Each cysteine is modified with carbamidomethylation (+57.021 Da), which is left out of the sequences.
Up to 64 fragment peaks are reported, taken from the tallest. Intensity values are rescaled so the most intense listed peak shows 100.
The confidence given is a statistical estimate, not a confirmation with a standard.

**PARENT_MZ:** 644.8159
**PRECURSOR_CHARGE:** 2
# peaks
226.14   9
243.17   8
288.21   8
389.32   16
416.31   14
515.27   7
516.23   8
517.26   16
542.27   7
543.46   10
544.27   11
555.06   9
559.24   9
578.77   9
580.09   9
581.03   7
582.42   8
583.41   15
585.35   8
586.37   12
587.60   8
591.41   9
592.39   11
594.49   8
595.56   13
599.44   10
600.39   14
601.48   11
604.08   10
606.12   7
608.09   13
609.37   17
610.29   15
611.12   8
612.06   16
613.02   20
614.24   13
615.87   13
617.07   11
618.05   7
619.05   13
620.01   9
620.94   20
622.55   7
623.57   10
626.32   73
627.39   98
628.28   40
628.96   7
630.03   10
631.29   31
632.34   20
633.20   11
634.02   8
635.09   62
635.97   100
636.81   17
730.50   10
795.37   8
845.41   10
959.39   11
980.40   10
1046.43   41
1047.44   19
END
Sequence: NQSNDVNGATLR
Match confidence: 99%
Alternatives: n/a
PTMs: none
Elemental formula: C50H85N19O21
Precursor error: +0.4 ppm
Matched intensity: 27%
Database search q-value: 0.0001
Ion assignments: 288.21 y2 +LR | 389.32 y3 +T | 517.26 y5 +GA | 631.29 y6 +N | 730.50 y7 +V | 845.41 y8 +D | 959.39 y9 +N | 1046.43 y10 +S | 243.17 b2 +NQ | 559.24 b5 +SND | 226.14 b2-NH3 | 542.27 b5-NH3 | 635.97 p-H2O++ | 1047.44 y10 M+1

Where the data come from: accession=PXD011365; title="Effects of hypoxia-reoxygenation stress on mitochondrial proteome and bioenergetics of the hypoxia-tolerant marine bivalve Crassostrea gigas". The origin of the sample is Magallana gigas. Enzymatic digestion was performed using trypsin. MS2 resolution: low (0.5 m/z tolerance).